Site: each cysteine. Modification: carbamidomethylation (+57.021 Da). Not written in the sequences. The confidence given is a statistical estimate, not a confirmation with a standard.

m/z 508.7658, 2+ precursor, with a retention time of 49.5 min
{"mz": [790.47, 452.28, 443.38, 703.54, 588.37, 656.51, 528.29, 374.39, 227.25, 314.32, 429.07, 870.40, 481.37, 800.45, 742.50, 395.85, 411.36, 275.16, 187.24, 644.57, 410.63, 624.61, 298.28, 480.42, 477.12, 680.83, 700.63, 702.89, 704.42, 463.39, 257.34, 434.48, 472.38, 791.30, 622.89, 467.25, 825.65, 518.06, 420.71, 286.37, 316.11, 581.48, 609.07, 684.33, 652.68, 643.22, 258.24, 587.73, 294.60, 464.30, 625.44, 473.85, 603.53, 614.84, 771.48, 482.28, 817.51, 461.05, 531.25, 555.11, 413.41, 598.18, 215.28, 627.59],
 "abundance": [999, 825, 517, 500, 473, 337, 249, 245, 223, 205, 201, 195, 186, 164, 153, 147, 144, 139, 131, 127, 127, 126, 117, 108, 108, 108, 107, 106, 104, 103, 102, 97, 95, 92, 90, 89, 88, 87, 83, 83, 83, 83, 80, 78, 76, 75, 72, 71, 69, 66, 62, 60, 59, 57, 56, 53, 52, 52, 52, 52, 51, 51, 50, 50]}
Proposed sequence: [Acetyl]-ALSDVDVQK
Conf.: confident
PTMs: acetylation on the N-terminus
Monoisotopic mass: 1015.5186 Da
Mass error: -1.5 ppm
Bonds covered: 8 of 8
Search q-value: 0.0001
Order not fixed by the main ion series: none
Explained peaks: 275.16 [y2 +QK], 374.39 [y3 +V], 588.37 [y5 +VD], 703.54 [y6 +D], 790.47 [y7 +S], 395.85 [y7^2], 452.28 [y8^2 +L], 227.25 [b2 +[Acetyl]-AL], 314.32 [b3 +S], 429.07 [b4 +D], 528.29 [b5 +V], 643.22 [b6 +D], 742.50 [b7 +V], 870.40 [b8 +Q], 443.38 [y8-H2O^2], 411.36 [b4-H2O], 286.37 [a3], 704.42 [y6 isotope], 791.30 [y7 isotope]

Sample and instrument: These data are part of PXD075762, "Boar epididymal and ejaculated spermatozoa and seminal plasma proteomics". The biological source of the sample is Sus scrofa domesticus. Sample details: strain: Pietrain; material: epididymal spermatozoa; health: mature fertile; fraction: gel band 14; extract: SDS extraction, SDS-PAGE in-gel tryptic digest. Digest: trypsin. Recorded with CID fragmentation (instrument: LTQ Orbitrap Velos). Fragments were measured at unit resolution, so match them within 0.5 m/z.